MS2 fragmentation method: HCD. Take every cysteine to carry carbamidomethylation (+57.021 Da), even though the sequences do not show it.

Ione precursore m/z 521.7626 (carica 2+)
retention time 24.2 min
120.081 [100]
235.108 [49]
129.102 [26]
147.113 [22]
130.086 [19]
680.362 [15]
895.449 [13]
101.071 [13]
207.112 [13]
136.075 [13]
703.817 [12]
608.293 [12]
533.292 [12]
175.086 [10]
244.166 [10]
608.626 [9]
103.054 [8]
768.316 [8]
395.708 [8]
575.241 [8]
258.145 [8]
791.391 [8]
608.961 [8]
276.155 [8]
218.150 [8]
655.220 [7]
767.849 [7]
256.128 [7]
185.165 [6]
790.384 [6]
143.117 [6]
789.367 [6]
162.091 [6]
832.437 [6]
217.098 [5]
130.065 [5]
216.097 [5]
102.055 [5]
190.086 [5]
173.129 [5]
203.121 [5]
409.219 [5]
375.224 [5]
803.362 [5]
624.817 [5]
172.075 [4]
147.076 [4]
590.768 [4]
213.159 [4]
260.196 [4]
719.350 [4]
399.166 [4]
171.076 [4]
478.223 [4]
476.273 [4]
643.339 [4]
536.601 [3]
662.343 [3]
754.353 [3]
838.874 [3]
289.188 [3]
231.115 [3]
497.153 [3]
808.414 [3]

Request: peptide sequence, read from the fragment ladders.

The uncharged mass of the precursor at m/z 521.7626 (2+) is 1041.511 Da.

We read the y series from the C-terminus, starting from water plus a proton (19.018):
y1 147.113: +128.095 = K
y2 276.155: +129.042 = E
y3 375.224: +99.069 = V
y4 476.273: +101.049 = T
y5 533.292: +57.019 = G
y6 680.362: +147.070 = F
y7 808.414: +128.052 = Q
y8 895.449: +87.035 = S
Final y -> MH+: 147.07 = F

The matching peptide is FSQFGTVEK; 1041.513 Da is its calculated mass.

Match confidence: 99%
Peak identities:
  147.11 y1
  276.16 y2
  375.22 y3
  476.27 y4
  533.29 y5
  680.36 y6
  808.41 y7
  895.45 y8
  235.11 b2
  129.10 y1-H2O
  130.09 y1-NH3
  258.15 y2-H2O
  791.39 y7-NH3
  395.71 y7-H2O++
  217.10 b2-H2O
  207.11 a2
  216.10 int(SQ)
  101.07 imm(Q)
  102.06 imm(E)
  120.08 imm(F)